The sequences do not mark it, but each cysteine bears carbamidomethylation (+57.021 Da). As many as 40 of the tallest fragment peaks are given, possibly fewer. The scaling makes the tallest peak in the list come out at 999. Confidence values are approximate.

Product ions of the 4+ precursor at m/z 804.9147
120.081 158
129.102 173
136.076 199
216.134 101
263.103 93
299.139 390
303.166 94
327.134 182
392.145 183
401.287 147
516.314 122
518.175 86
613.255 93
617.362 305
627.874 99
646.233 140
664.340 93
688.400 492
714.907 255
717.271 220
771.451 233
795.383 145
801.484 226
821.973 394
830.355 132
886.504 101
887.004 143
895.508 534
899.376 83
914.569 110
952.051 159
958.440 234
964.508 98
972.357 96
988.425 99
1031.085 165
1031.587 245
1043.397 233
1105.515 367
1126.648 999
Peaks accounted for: 401.287 is y_3+ +LIR | 516.314 is y_4+ +D | 617.362 is y_5+ +T | 688.400 is y_6+ +A | 801.484 is y_7+ +L | 914.569 is y_8+ +I | 1126.648 is y_10+ +PD | 627.874 is y_11++ +K | 714.907 is y_13++ +SS | 771.451 is y_14++ +I | 821.973 is y_15++ +T | 895.508 is y_16++ +F | 952.051 is y_17++ +L | 1031.085 is y_19++ +SA | 327.134 is b_2+ +YY | 972.357 is b_7+ | 1043.397 is b_8+ +A | 886.504 is y_16-H2O++ | 299.139 is a_2+ | 216.134 is int. SK | 303.166 is int. SSK | 518.175 is int. PMCE | 646.233 is int. PMCEQ | 717.271 is int. PMCEQA | 120.081 is imm(F) | 136.076 is imm(Y) | 887.004 is y_16-H2O++ isotope | 1031.587 is y_19++ isotope
Sequence: YYPMCEQALSALFTISSKPDILATDLIR
How sure: 99%
Modifications: only the fixed ones
Calculated monoisotopic mass: 3215.6247 Da
Intensity explained: 79%
Cleavages seen: 17 of 27
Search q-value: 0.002
Protein: Condensin complex subunit 1 (YCS4, Q06156)
Observed mass: 3215.630 Da
Cleavage: one end was not made by the enzyme

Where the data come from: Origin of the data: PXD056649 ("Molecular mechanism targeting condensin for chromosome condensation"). Source organism: Saccharomyces cerevisiae. Experimental condition: material: recombinant full-length Sgo1 with condensin holo-complex; treatment: BS3 crosslinking; extract: gel band, GluC then trypsin digest. The digesting enzyme was trypsin. Run on Orbitrap Fusion Lumos.